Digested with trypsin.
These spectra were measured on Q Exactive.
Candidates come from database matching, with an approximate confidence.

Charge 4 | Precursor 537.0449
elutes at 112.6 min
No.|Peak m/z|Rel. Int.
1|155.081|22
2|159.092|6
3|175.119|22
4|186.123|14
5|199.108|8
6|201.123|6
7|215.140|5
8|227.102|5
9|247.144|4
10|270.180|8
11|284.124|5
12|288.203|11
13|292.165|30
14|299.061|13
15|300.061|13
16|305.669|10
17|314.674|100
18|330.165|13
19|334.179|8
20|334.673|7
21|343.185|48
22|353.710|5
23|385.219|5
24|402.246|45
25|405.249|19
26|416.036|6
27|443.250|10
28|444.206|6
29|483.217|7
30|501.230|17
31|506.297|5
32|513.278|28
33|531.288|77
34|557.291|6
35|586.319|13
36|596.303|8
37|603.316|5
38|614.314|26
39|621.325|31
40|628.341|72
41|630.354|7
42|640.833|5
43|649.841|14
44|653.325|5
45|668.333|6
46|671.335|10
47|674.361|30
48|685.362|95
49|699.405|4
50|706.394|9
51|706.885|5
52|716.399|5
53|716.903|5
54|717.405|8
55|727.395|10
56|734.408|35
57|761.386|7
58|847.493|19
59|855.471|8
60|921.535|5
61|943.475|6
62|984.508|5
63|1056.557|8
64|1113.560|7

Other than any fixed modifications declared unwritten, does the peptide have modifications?
Nope.

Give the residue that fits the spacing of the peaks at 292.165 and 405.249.
Gap of 113.084 observed, consistent with residue mass 113.084 for leucine or isoleucine (L/I).

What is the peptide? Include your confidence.
1. YKITDIIGKEEGIGPENLR (very high, 99%)

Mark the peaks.
internal GP = 155.08; y1 = 175.12; internal GK = 186.12; internal PE-CO = 199.11; internal IT = 215.14; internal PE = 227.10; internal GPE = 284.12; y2 = 288.20; b2 = 292.17; y5-H2O²⁺ = 305.67; y5²⁺ = 314.67; internal ITD = 330.17; y6-H2O²⁺ = 334.18; y6-NH3²⁺ = 334.67; y6²⁺ = 343.19; y3-NH3 = 385.22; y3 = 402.25; b3 = 405.25; internal ITDI = 443.25; internal GKEE = 444.21; b4 = 506.30; y4-H2O = 513.28; y4 = 531.29; b5-H2O = 603.32; b5 = 621.33; y5 = 628.34; y12-H2O²⁺ = 640.83; y12²⁺ = 649.84; y6-NH3 = 668.33; b12²⁺ = 674.36; y6 = 685.36; b6-H2O = 716.40; b6 = 734.41; b7 = 847.49; y8 = 855.47; y9 = 984.51; y10 = 1113.56

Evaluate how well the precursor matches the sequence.
Expected m/z 537.0442; deviation +1.3 ppm.

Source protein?
Acetyl-CoA carboxylase 1 (ACACA, Q13085, Homo sapiens), residues 1780 to 1798.